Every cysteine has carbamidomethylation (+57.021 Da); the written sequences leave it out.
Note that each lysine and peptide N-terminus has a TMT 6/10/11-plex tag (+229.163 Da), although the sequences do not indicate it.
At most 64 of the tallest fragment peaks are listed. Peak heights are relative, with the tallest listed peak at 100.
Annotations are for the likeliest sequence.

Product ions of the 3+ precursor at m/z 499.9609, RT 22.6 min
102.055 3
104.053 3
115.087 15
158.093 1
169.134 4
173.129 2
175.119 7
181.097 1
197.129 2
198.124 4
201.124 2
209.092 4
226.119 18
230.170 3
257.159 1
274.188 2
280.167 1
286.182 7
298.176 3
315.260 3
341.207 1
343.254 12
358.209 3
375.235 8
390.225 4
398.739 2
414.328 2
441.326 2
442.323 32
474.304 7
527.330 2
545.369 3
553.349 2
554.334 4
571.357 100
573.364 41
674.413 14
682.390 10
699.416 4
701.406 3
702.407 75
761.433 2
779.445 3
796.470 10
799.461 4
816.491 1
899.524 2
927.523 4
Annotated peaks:
  175.12 y1 +R
  274.19 y2 +V
  375.24 y3 +T
  474.30 y4 +V
  571.36 y5 +P
  286.18 y5++
  699.42 y6 +Q
  796.47 y7 +P
  398.74 y7++
  343.25 b1 +L
  442.32 b2 +V
  573.36 b3 +M
  702.41 b4 +E
  799.46 b5 +P
  927.52 b6 +Q
  158.09 y1-NH3
  257.16 y2-NH3
  358.21 y3-NH3
  553.35 y5-H2O
  554.33 y5-NH3
  682.39 y6-NH3
  341.21 y6-H2O++
  779.45 y7-NH3
  390.23 y7-NH3++
  315.26 a1
  414.33 a2
  545.37 a3
  674.41 a4
  899.52 a6
  169.13 PV-CO internal
  173.13 VT-CO internal
  197.13 PV internal
  198.12 PQ-CO internal
  201.12 VT internal
  226.12 PQ internal
  280.17 PVT-H2O internal
  298.18 PVT internal
  102.06 imm E
  104.05 imm M
  230.17 intact tag
Assignment: LVMEPQPVTVR
Confidence in the match: very high
Mods: only the fixed ones | Chemical formula: C64[13C]4H117N16[15N]O18S | Precursor mass error: +1.4 ppm | Explained intensity: 93% | Cleavages seen: 10 of 10 | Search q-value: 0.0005 | Precursor neutral mass: 1496.861 Da | Residues whose order the peaks leave open: none

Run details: Species sampled: Chlamydomonas reinhardtii. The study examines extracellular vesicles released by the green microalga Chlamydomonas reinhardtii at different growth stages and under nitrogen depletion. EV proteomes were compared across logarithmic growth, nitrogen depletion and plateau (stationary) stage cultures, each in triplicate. Experimental condition: material: extracellular vesicles from culture medium. Protease: trypsin. Setup: Orbitrap Fusion, HCD.